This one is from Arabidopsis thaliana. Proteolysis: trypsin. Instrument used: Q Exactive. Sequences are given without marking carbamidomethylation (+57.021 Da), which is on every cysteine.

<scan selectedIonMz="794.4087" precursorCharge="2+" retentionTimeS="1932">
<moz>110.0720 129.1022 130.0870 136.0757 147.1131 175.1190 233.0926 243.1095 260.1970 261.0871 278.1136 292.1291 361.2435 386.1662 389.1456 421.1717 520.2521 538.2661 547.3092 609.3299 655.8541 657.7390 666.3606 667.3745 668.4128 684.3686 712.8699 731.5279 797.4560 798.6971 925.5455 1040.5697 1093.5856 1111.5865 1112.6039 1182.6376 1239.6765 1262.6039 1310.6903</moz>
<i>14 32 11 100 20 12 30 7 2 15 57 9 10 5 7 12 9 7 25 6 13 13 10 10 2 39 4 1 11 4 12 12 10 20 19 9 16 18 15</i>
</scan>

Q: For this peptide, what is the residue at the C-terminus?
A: K, lysine.

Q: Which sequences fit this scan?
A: YNAGAADKIHGETLK (prob. 99%)

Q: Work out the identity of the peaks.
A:
imm Y	136.0757
b2	278.1136
y6	684.3686
y1-18	129.1022
y5	547.3092
y1	147.1131
y12	1239.6765
y13	1310.6903
b2-17	261.0871
imm H	110.0720
y13^2	655.8541
y9	1040.5697
y8	925.5455
y7	797.4560
y1-17	130.0870
y10-18	1093.5856
y6-18	666.3606
y3	361.2435
y11	1182.6376
b4-17	389.1456
int(NAG)	243.1095
y14^2	712.8699
y2	260.1970